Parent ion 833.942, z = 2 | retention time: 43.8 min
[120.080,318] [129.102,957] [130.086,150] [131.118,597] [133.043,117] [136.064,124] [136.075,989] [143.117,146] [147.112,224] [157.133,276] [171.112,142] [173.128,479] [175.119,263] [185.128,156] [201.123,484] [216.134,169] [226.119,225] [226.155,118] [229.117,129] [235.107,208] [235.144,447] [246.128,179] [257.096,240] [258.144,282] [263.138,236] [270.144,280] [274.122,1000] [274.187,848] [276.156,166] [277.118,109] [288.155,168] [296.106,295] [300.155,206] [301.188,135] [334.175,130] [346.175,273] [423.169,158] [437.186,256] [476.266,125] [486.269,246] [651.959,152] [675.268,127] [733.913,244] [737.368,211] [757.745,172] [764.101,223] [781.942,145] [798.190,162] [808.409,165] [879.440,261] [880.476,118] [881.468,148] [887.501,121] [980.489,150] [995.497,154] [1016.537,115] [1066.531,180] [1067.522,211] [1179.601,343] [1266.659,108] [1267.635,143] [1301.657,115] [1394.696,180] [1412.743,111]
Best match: SLSLSLADSGHLPDVR (almost certain)
PTMs: none | Elemental formula: C71H119N21O25 | Backbone bonds with an ion: 10 of 15 | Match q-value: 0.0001 | Taxon: Mus musculus | Measured neutral mass: 1665.869 Da | Order taken from the database: S1-L2, S9-L12, P13-D14
Ion assignments:
274.187 → y2
201.123 → b2
173.128 → a2
1179.601 → y11
270.144 → b3-H2O
175.119 → y1
486.269 → y4
300.155 → internal LAD
1066.531 → y10
288.155 → b3
995.497 → y9
880.476 → y8
1266.659 → y12

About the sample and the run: Sample: Mus musculus. Sample conditions: material: keratinocytes; genotype: Cre-inducible TurboID-MAP3K1 transgenic. Digest: trypsin. These are HCD spectra acquired on Orbitrap Eclipse.